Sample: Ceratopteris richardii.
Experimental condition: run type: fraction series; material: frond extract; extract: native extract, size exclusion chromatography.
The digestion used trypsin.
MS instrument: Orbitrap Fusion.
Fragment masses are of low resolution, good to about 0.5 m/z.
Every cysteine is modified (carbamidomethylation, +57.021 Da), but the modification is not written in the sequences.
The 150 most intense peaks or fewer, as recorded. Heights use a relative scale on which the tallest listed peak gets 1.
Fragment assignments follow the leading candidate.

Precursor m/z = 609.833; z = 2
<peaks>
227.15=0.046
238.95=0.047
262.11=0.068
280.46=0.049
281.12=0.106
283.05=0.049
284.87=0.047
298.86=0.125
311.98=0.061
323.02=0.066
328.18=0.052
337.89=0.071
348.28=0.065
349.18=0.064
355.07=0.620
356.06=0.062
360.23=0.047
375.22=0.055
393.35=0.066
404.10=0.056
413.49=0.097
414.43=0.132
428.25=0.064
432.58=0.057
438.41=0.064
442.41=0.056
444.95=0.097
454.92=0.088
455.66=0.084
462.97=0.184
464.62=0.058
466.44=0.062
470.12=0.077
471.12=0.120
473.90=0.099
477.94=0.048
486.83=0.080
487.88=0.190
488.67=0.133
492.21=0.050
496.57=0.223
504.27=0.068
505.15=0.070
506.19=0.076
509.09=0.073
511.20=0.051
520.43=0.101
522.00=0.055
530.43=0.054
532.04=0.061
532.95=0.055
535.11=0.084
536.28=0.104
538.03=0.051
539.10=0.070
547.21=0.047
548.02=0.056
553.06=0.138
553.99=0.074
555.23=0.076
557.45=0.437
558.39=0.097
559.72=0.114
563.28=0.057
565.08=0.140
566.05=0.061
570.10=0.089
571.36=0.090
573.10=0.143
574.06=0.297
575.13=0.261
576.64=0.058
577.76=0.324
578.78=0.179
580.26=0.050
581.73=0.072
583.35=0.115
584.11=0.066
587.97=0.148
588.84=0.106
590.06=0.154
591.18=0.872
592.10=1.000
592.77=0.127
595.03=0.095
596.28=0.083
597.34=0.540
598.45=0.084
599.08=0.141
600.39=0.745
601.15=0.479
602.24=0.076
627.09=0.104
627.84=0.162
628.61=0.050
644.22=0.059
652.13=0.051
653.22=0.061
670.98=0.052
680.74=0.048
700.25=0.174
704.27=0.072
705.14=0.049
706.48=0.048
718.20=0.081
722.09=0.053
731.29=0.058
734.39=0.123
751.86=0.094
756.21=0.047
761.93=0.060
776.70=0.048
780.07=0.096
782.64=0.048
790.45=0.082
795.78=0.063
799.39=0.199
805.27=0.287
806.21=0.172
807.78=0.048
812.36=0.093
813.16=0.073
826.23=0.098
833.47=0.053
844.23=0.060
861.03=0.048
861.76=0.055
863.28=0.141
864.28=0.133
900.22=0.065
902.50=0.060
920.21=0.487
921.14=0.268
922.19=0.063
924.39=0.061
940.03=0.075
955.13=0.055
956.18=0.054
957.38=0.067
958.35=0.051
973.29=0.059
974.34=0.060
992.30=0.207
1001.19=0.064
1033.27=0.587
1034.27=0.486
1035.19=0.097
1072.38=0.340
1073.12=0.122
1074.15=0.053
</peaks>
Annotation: [(575.13, "y5"), (704.27, "y6 +E"), (805.27, "y7 +T"), (920.21, "y8 +D"), (1033.27, "y9 +L"), (644.22, "b6"), (844.23, "b8 +SL"), (957.38, "b9 +L"), (1072.38, "b10 +D"), (471.12, "y4-NH3"), (627.09, "b6-NH3"), (826.23, "b8-H2O"), (600.39, "precursor-H2O++"), (806.21, "y7 isotope"), (921.14, "y8 isotope"), (958.35, "b9 isotope"), (1034.27, "y9 isotope")]
Top candidate: GKLDTESLLDK
How sure: 99%
Mods: none | Calculated mass: 1217.6503 Da | Share of listed intensity explained: 22% | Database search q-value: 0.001 | Source protein: NAD-dependent epimerase/dehydratase domain-containing protein (KP509_11G048000, A0A8T2TU57) | Position in protein: 209-219 | Taxon: Ceratopteris richardii | Neutral mass: 1217.651 Da | Order not shown by the fragments: G1-K2, S7-L8